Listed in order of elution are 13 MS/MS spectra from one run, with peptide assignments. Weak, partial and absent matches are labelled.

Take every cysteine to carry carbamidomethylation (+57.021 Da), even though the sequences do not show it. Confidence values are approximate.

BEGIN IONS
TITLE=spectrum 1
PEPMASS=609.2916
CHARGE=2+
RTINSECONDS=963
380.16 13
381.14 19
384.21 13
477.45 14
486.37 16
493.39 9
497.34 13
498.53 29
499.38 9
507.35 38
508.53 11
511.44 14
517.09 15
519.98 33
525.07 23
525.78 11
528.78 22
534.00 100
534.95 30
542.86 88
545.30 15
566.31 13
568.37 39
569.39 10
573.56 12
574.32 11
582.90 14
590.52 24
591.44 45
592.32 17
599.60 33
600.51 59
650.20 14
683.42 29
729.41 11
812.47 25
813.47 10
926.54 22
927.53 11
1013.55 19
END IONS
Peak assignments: 650.20 y6, 384.21 b3 +LNR, 497.34 b4 +L, 568.37 b5 +A, 683.42 b6 +D, 812.47 b7 +E, 926.54 b8 +N, 1013.55 b9 +S, 507.35 b9²⁺, 542.86 b10²⁺ +A, 600.51 precursor-H2O²⁺, 569.39 b5 iso1, 813.47 b7 iso1, 927.53 b8 iso1
Potential peptides:
#1 LNRLADENSAD 99%
Precursor mass error: +0.2 ppm; Intensity explained: 41%; Protein's organism: Bacillus subtilis; Order not shown by the fragments: L1-R3

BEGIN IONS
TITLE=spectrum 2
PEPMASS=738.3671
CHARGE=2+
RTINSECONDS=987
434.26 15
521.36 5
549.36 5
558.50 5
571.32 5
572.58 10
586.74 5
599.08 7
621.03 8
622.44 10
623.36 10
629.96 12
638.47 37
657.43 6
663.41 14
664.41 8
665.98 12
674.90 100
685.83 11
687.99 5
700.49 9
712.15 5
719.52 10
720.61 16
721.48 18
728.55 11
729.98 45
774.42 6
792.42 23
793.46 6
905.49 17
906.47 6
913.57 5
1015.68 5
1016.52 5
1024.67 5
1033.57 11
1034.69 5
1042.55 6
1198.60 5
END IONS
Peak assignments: 434.26 y3 +RMK, 549.36 y4 +D, 663.41 y5 +N, 792.42 y6 +E, 905.49 y7 +I, 1033.57 y8 +Q, 638.47 y10²⁺ +NQ, 571.32 b5, 1042.55 b9, 1198.60 b10 +R, 774.42 y6-H2O, 1015.68 y8-H2O, 1016.52 y8-NH3, 793.46 y6 iso1, 906.47 y7 iso1, 1034.69 y8 iso1
Potential peptides:
#1 SINQQIENDRMK 99%
Precursor mass error: -0.1 ppm; Intensity explained: 34%; Protein's organism: Bacillus subtilis; Order not shown by the fragments: S1-I2, N3-Q4, M11-K12

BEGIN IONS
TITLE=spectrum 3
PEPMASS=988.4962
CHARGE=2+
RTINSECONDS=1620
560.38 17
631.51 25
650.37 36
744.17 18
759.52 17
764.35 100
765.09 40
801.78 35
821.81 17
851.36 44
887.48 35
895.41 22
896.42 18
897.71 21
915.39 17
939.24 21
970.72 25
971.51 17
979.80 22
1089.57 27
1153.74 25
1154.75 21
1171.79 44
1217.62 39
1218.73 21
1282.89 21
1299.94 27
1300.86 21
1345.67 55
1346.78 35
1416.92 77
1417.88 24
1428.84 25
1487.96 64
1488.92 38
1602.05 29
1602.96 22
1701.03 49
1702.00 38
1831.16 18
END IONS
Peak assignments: 560.38 y5, 631.51 y6 +A, 759.52 y7 +Q, 887.48 y9 +GA, 1171.79 y12 +GAR, 1299.94 y13 +Q, 650.37 y13²⁺, 1428.84 y14 +E, 764.35 y15²⁺ +V, 939.24 y18²⁺ +SFD, 1089.57 b10, 1217.62 b12 +GA, 1345.67 b13 +Q, 1416.92 b14 +A, 1487.96 b15 +A, 1153.74 y12-H2O, 1282.89 y13-NH3, 915.39 b9-H2O or b18²⁺, 979.80 precursor-H2O²⁺, 1154.75 y12-H2O iso1, 1218.73 b12 iso1, 1300.86 y13 iso1, 1346.78 b13 iso1, 1417.88 b14 iso1, 1488.92 b15 iso1
Potential peptides:
#1 VSFDVEQGARGAQAAN[+0.9840]VQK 75%
#2 VSFDVEQGARGAQAANVQ[+0.9840]K 15%
The site of the modification is ambiguous.
Protein's organism: Bacillus subtilis

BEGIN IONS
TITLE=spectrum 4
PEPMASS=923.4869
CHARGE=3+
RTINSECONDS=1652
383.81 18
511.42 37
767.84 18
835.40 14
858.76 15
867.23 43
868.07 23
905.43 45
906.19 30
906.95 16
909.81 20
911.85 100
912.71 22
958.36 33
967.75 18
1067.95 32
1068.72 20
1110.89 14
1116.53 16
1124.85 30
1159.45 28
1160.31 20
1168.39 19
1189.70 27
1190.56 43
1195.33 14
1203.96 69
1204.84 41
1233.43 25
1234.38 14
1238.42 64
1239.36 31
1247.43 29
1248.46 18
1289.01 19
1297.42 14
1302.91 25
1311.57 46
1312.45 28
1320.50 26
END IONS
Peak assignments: 835.40 y8, 909.81 y17²⁺, 383.81 b6²⁺, 511.42 b9²⁺ +IAA, 867.23 b15²⁺, 1067.95 b19²⁺, 1124.85 b20²⁺ +N, 1168.39 b21²⁺ +S, 1203.96 b22²⁺ +A, 1247.43 b23²⁺ +S, 1311.57 b24²⁺ +Q, 905.43 y9-NH3, 1116.53 b10-H2O, 1238.42 b23-H2O²⁺
Potential peptides:
#1 MRINHNIAALNTLNRLSSNNSASQK as its M+1 isotope 50%
#2 MRINHNIAALNTLN[+0.9840]RLSSNNSASQK 20%
#3 MRINHNIAALN[+0.9840]TLNRLSSNNSASQK 15%
#4 MRINHN[+0.9840]IAALNTLNRLSSNNSASQK 5%
The extra dalton could be deamidation or an isotope peak.
Protein's organism: Bacillus subtilis

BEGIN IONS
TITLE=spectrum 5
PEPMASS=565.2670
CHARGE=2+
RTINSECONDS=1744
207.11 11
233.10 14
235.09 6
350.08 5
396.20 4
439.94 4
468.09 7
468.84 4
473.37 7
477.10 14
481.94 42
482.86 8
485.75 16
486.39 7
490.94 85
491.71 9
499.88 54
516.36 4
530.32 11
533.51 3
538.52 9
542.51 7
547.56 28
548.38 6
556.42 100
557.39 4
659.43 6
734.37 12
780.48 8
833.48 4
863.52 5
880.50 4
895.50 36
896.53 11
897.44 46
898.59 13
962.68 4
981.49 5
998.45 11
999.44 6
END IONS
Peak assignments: 233.10 y2 +TL, 396.20 y3 +Y, 780.48 y7, 895.50 y8 +D, 235.09 b2 +SF, 350.08 b3 +D, 734.37 b7, 897.44 b8 +Y, 998.45 b9 +T, 499.88 b9²⁺, 880.50 b8-NH3, 981.49 b9-NH3, 490.94 b9-H2O²⁺, 207.11 a2, 556.42 precursor-H2O²⁺, 896.53 y8 iso1, 898.59 b8 iso1, 999.44 b9 iso1
Potential peptides:
#1 SFDGRGNYTL 99%
Precursor mass error: -0.5 ppm; Intensity explained: 67%; Protein's organism: Bacillus subtilis; Order not shown by the fragments: S1-F2, G4-N7

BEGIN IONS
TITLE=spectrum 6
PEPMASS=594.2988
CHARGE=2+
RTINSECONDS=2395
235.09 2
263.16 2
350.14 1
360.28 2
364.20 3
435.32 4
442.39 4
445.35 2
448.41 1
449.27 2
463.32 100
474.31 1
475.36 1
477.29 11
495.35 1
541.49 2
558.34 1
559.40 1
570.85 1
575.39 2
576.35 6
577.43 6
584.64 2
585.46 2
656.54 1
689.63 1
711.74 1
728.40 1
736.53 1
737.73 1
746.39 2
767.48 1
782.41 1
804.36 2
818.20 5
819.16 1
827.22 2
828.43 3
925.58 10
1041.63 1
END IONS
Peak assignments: 442.39 y4, 828.43 y8, 925.58 y9 +P, 463.32 y9²⁺, 746.39 b7, 585.46 precursor-H2O²⁺
Potential peptides:
#1 DFPGDDVPVVK 99%
Precursor mass error: -3.3 ppm; Intensity explained: 62%; Protein's organism: Bacillus subtilis; Order not shown by the fragments: D1-F2, G4-V7, P8-K11

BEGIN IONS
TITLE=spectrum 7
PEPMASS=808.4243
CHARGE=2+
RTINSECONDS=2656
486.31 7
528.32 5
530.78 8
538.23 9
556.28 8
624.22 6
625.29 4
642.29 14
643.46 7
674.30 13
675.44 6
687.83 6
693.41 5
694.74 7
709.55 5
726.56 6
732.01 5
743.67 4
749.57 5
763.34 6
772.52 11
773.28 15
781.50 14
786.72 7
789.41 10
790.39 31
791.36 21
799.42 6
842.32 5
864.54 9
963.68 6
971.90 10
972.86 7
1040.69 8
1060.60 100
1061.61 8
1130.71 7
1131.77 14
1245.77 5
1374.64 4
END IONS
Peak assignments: 749.57 y6, 864.54 y7 +N[+0.9840], 963.68 y8 +V, 1060.60 y9 +P, 530.78 y9²⁺, 1131.77 y10 +A, 556.28 b5, 538.23 b5-H2O, 528.32 a5, 799.42 precursor-H2O²⁺, 1061.61 y9 iso1
Potential peptides:
#1 YSSFAPVN[+0.9840]NVIYIK 75%
#2 YSSFAPVNN[+0.9840]VIYIK 15%
#3 another sequence or form 10%
The site of the modification is ambiguous.
Protein's organism: Bacillus subtilis

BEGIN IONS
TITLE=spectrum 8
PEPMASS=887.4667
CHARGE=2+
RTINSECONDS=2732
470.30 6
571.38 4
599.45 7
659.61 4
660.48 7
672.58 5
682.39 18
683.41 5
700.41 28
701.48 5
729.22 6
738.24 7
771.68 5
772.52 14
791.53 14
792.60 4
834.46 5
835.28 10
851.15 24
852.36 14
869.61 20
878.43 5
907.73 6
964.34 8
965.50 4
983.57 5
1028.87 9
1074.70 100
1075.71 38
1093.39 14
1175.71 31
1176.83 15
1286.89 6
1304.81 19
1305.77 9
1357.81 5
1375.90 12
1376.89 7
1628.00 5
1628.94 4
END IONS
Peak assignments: 660.48 y6, 791.53 y7 +M, 1074.70 y10 +PSV, 1175.71 y11 +T, 1304.81 y12 +E, 1375.90 y13 +A, 738.24 y14²⁺ +V, 470.30 b5, 599.45 b6 +E, 700.41 b7 +T, 983.57 b10 +PSV, 1628.00 b16, 1286.89 y12-H2O, 1357.81 y13-H2O, 682.39 b7-H2O, 571.38 a6, 672.58 a7, 701.48 b7 iso1, 792.60 y7 iso1, 1075.71 y10 iso1, 1176.83 y11 iso1, 1305.77 y12 iso1, 1376.89 y13 iso1, 1628.94 b16 iso1
Potential peptides:
#1 GIEVAETPSVMGETLIK 99%
Precursor mass error: -2.3 ppm; Intensity explained: 70%; Protein's organism: Bacillus subtilis; Order not shown by the fragments: G1-E3, P8-V10, G12-I16

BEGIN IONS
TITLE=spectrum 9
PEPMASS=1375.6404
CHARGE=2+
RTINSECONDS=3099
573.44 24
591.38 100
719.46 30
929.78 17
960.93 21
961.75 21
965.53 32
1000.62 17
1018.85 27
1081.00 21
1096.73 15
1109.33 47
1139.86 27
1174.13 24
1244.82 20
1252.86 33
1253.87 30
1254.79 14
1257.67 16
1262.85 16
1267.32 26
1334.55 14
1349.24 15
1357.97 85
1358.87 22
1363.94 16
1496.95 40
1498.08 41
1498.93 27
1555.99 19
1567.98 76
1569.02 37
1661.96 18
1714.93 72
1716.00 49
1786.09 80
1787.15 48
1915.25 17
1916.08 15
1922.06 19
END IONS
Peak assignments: 719.46 y6, 960.93 y8 +QL, 1252.86 y10 +YE, 1496.95 y12 +DQ[+0.9840], 1567.98 y13 +A, 1714.93 y14 +F, 1786.09 y15 +A, 1915.25 y16 +E, 1109.33 y20²⁺, 965.53 b9, 1661.96 b15, 1363.94 y11-H2O, 573.44 b5-H2O or y5-H2O, 591.38 b5 or y5, 1253.87 y10 iso1, 1498.08 y12 iso1, 1569.02 y13 iso1, 1716.00 y14 iso1, 1787.15 y15 iso1, 1916.08 y16 iso1
Potential peptides:
#1 SMWEGASSEAFADQ[+0.9840]YEQLKPSFIK 60%
#2 SMWEGASSEAFADQYEQ[+0.9840]LKPSFIK 25%
#3 another sequence or form 15%
The site of the modification is ambiguous.
Protein's organism: Bacillus subtilis

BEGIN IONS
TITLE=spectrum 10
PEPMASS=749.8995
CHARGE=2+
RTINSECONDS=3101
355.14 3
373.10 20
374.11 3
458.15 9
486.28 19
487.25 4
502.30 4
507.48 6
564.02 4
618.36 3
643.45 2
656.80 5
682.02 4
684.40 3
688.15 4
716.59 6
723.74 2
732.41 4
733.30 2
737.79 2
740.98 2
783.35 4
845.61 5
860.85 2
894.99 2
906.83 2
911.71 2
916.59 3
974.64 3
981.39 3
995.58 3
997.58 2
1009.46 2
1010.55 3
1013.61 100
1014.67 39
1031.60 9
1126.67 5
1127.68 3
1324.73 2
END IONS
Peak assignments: 502.30 y4, 716.59 y6 +TL, 845.61 y7 +E, 916.59 y8 +A, 1013.61 y9 +P, 507.48 y9²⁺, 1126.67 y10 +L, 564.02 y10²⁺, 656.80 y11²⁺ +W, 373.10 b3 +GEW, 486.28 b4 +L, 783.35 b7 +PAE, 997.58 b9 +TL, 1324.73 b12 +DVI, 995.58 y9-H2O, 355.14 b3-H2O, 458.15 a4, 740.98 precursor-H2O²⁺, 374.11 b3 iso1, 487.25 b4 iso1, 1014.67 y9 iso1, 1127.68 y10 iso1
Potential peptides:
#1 GEWLPAETLDVIR 99%
Precursor mass error: +1.1 ppm; Intensity explained: 82%; Protein's organism: Bacillus subtilis; Order not shown by the fragments: G1-E2, T8-L9, D10-I12

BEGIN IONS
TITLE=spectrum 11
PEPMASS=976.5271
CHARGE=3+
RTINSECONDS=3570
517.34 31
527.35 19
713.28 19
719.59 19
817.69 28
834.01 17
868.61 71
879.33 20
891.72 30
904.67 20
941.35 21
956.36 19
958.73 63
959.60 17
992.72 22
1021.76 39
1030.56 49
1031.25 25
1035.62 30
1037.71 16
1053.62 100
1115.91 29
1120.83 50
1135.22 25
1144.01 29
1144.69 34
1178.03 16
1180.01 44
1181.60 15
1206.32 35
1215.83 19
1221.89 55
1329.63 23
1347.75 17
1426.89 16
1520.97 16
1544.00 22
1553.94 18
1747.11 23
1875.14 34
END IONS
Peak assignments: 517.34 y5, 1053.62 y10, 527.35 y10²⁺, 1181.60 y11 +Q, 1030.56 y20²⁺, 1115.91 y22²⁺ +GI, 1144.01 y23²⁺ +G, 868.61 b9, 1520.97 b16, 817.69 b17²⁺ +L, 1747.11 b18 +L, 1875.14 b19 +Q, 1206.32 b24²⁺, 1021.76 y20-H2O²⁺, 1135.22 y23-H2O²⁺
Potential peptides:
#1 SEVLVLGGIPGQGDVVLLQPDQPVPN[+0.9840]GTK 85%
#2 another sequence or form 15%
Precursor mass error: -1.9 ppm; Intensity explained: 45%; Protein's organism: Bacillus subtilis; Order not shown by the fragments: S1-L6, G8-I9, P10-V16, P20-V24, P25-K29

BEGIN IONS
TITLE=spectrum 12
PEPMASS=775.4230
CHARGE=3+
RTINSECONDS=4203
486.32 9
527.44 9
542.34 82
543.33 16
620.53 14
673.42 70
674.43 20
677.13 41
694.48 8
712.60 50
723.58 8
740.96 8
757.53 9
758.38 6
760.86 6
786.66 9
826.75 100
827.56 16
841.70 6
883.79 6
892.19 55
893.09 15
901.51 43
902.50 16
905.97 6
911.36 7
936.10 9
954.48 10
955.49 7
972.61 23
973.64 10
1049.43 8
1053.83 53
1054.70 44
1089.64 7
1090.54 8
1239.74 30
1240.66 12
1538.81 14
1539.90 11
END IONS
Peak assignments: 542.34 y5, 673.42 y6 +M, 786.66 y7 +I, 901.51 y8 +D, 972.61 y9 +A, 1049.43 y21²⁺, 841.70 b10, 527.44 b12²⁺ +LV, 1239.74 b14 +GE, 620.53 b14²⁺, 677.13 b15²⁺ +L, 1538.81 b17 +AD, 826.75 b18²⁺ +I, 892.19 b19²⁺ +M, 1089.64 b23²⁺, 694.48 b9-H2O, 760.86 b17-H2O²⁺, 712.60 b16²⁺ or b9, 954.48 b11 or y9-H2O, 1053.83 b12 or b22²⁺, 543.33 y5 iso1, 674.43 y6 iso1, 902.50 y8 iso1, 973.64 y9 iso1, 1240.66 b14 iso1, 1539.90 b17 iso1
Potential peptides:
#1 IGGGGLTGVELVGELADIMPNLAK 90%
Precursor mass error: +0.6 ppm; Intensity explained: 82%; Protein's organism: Bacillus subtilis; Order not shown by the fragments: I1-G3, G4-E10, L11-V12, G13-E14, P20-A23

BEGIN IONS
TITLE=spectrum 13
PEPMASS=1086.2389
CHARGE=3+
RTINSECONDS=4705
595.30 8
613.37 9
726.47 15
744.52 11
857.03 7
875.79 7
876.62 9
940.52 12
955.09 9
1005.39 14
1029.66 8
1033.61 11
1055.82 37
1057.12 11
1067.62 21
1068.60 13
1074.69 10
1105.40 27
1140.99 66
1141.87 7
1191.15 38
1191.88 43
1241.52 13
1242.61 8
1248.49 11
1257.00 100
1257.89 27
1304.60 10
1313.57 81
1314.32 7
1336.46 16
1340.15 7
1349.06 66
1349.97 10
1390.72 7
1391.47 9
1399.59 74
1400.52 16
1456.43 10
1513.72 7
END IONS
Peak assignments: 940.52 y17²⁺, 1005.39 y18²⁺ +E, 1055.82 y19²⁺ +T, 1105.40 y20²⁺ +V, 1140.99 y21²⁺ +A, 1191.15 y22²⁺ +T, 1257.00 y23²⁺ +M, 1313.57 y24²⁺ +L, 1349.06 y25²⁺ +A, 1399.59 y26²⁺ +T, 1513.72 y28²⁺ +DI, 744.52 b7, 613.37 b6-H2O, 726.47 b7-H2O, 1029.66 b10-H2O
Potential peptides:
#1 ETDITALMTAVTEEAEASLNRTPELLPVLK as its M+1 isotope 55%
#2 ETDITALMTAVTEEAEASLN[+0.9840]RTPELLPVLK 25%
#3 another sequence or form 20%
The extra dalton could be deamidation or an isotope peak.

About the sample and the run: The sample was sourced from Bacillus subtilis subsp. subtilis str. 168. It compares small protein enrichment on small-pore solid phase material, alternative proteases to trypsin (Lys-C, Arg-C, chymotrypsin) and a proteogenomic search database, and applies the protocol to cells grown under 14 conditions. The sample: strain: 168 trp+; material: cells (intracellular proteins); extract: Lys-C digest; method: LTQ Orbitrap Elite, CID. Protease used: trypsin. Fragmentation used: CID. Low-resolution MS/MS; allow 0.5 m/z on fragment masses.